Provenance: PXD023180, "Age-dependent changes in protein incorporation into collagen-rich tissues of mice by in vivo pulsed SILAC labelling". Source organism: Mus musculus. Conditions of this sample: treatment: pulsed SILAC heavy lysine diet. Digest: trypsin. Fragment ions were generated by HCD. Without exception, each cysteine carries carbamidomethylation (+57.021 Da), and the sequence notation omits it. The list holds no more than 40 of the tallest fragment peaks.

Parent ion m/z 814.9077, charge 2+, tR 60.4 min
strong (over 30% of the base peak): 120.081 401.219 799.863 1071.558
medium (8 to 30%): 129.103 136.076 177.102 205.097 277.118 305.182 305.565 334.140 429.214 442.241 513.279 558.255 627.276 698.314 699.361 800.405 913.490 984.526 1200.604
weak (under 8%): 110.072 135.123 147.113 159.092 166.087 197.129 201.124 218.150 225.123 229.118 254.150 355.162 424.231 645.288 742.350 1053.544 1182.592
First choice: [Gln->pyro-Glu]-QLGFESALTWAHSAK
Probability: 0.99
Modifications: cyclisation to pyroglutamate on the N-terminus
Theoretical neutral mass: 1627.7995 Da
Precursor error: +0.9 ppm
Bonds covered: 12 of 14
Source protein: Lysyl oxidase homolog 4 (Loxl4, Q924C6)
Location: 74-88
Species: Mus musculus
Neutral mass: 1627.801 Da
Ion assignments: 110.072 imm. H, 120.081 imm. F, 129.103 y1-H2O, 147.113 y1, 159.092 imm. W, 177.102 internal GF-CO, 197.129 a2, 201.124 y2-NH3, 205.097 internal GF, 218.150 y2, 225.123 b2, 254.150 a3, 277.118 internal FE, 305.182 y3, 334.140 internal GFE, 401.219 a4, 424.231 y4-H2O, 429.214 b4, 442.241 y4, 513.279 y5, 558.255 b5, 627.276 b6-H2O, 645.288 b6, 698.314 b7-H2O, 699.361 y6, 800.405 y7, 913.490 y8, 984.526 y9, 1053.544 y10-H2O, 1071.558 y10, 1182.592 y11-H2O, 1200.604 y11